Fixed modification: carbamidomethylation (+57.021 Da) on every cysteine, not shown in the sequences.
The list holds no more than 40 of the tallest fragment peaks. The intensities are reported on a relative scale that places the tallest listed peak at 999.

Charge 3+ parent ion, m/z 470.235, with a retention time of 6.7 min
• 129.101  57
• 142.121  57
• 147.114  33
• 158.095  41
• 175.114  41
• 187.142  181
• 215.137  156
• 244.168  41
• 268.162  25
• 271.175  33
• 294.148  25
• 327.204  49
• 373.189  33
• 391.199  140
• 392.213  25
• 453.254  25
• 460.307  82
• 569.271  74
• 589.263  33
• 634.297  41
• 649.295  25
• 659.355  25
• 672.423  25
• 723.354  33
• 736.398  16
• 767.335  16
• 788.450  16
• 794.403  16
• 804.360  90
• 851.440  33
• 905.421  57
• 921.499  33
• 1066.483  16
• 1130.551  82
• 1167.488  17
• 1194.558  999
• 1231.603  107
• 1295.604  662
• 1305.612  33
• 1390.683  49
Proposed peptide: ITGGNDKQGFPM[+15.9949]K
Certainty: confident, 99%
PTMs: oxidation on M12
Molecular formula: C60H97N17O20S
Matched intensity: 78%
Bonds covered: 8 of 12
Order taken from the database: G4-D6, Q8-F10
Identified fragments: {"1194.558": "y11", "1295.604": "y12", "187.142": "a2", "215.137": "b2", "391.199": "y3", "1231.603": "y12-CH4SO", "1130.551": "y11-CH4SO", "569.271": "y10++", "129.101": "y1-H2O", "327.204": "y3-CH4SO", "244.168": "a3", "723.354": "y6", "851.440": "y7", "147.114": "y1", "373.189": "y3-H2O", "589.263": "y11-NH3++", "294.148": "y2", "659.355": "y6-CH4SO"}

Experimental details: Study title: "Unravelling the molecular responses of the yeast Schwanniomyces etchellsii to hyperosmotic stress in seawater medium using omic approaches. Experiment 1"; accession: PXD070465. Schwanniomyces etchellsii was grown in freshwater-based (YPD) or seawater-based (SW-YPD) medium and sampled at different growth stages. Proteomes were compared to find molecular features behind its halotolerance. The sample: organism: Schwanniomyces etchellsii; strain: CECT 11406; material: yeast cells. Proteolysis was carried out with trypsin. These spectra were measured on TripleTOF 6600+.